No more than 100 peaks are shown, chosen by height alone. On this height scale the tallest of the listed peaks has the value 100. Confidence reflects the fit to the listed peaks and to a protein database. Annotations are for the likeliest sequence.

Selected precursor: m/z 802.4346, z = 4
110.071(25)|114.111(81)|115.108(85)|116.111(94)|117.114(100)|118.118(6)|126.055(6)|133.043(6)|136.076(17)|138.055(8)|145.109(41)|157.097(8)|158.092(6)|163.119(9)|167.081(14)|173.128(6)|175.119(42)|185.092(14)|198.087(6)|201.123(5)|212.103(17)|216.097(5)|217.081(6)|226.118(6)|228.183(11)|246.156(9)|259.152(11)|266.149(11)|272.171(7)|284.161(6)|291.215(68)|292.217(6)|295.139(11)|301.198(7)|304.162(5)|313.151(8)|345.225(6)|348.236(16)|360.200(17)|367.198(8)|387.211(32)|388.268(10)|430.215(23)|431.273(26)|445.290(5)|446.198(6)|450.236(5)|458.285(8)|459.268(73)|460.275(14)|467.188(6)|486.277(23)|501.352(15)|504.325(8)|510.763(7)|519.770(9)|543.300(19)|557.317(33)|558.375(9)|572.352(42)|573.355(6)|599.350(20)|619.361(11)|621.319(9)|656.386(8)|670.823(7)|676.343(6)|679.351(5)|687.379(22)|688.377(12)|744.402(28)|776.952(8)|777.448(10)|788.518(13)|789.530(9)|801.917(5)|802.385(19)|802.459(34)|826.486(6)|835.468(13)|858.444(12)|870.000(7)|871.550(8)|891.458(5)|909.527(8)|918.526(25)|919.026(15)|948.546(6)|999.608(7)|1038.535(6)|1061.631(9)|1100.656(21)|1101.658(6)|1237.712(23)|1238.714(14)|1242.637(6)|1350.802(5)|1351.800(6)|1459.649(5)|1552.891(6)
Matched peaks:
110.071  immonium H
114.111  reporter ion
115.108  reporter ion
116.111  reporter ion
117.114  reporter ion
118.118  reporter ion isotope
145.109  intact tag
158.092  y1-NH3
175.119  y1
246.156  b1
266.149  internal PSV-H2O
284.161  internal PSV
295.139  internal PNT-H2O
313.151  internal PNT
360.200  b2
431.273  a3
459.268  b3
460.275  b3 isotope
572.352  b4
573.355  b4 isotope
599.350  y5
619.361  y9++
687.379  b5
688.377  b5 isotope
744.402  b6
776.952  y12++
777.448  y12++ isotope
826.486  y13++
870.000  y14++
871.550  y6
909.527  y15-H2O++
918.526  y15++
919.026  y15++ isotope
999.608  y7
1038.535  b9-H2O
1100.656  y8
1101.658  y8 isotope
1237.712  y9
1238.714  y9 isotope
1350.802  y10
1351.800  y10 isotope
1552.891  y12
Proposed peptides:
1) [iTRAQ4plex]-TNVIN[Deamidated]GPNTVTDPSVTTLHTQK[iTRAQ4plex]PVLDR (prob. 0.99)
Mods: an iTRAQ 4-plex tag on the N-terminus, deamidation on N5 and an iTRAQ 4-plex tag on K22
Monoisotopic mass: 3205.7186 Da
Mass error: -2.9 ppm
Intensity explained: 59%
Bonds covered: 17 of 26
Order not shown by the fragments: P7-D12, P23-D26

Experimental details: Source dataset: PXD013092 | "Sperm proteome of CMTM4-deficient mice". The sample derives from Mus musculus. Conditions of this sample: material: sperm; itraq mix: Cmtm4 knockout and wild type. Digestion: trypsin. Spectra were acquired on Q Exactive.